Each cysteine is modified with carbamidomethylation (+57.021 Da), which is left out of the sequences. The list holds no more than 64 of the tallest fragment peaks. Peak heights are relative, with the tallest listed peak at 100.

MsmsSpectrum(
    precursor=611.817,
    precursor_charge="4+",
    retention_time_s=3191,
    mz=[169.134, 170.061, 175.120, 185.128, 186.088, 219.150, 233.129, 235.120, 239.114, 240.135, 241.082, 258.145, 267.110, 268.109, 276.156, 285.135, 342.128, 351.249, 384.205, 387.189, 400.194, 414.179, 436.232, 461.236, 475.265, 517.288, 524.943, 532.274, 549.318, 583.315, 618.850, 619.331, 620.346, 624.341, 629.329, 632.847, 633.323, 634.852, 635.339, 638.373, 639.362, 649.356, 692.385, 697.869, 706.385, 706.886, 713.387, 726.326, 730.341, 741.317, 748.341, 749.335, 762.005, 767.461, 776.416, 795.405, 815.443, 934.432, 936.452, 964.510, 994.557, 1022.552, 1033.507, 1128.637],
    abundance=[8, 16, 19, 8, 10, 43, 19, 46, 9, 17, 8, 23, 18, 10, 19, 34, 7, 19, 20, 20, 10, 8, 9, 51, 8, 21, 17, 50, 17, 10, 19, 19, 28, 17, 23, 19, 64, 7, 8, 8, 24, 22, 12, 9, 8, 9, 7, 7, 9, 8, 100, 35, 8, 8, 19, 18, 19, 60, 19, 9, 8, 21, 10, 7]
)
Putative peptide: VFHTNRGPIKFNVWDTAGQEK, very strong, 99%
Mods: none | Theoretical neutral mass: 2443.2397 Da | Cleavages seen: 10 of 20 | From protein: GTP-binding nuclear protein Ran (RAN, P62826) | Protein positions: 51-71 | Neutral mass: 2443.239 Da | Stretches of unproven order: V1-H3, T4-I9, K10-F11, G18-Q19, E20-K21
Ion assignments: int GQ 186.088; a2 219.150; int HT 239.114; y2-H2O 258.145; y2 276.156; int FH 285.135; b3 384.205; y3-NH3 387.189; y4 461.236; y5 532.274; y6 633.323; b11²⁺ 649.356; b12-NH3²⁺ 697.869; b12²⁺ 706.385; b12²⁺ isotope 706.886; y7-H2O 730.341; y7 748.341; y8 934.432; a9 994.557; b9 1022.552; y9 1033.507

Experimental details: This one is from Homo sapiens. Conditions of this sample: material: cultured colon cancer cells; method: Q Exactive LC-MS/MS. Fragmentation used: HCD.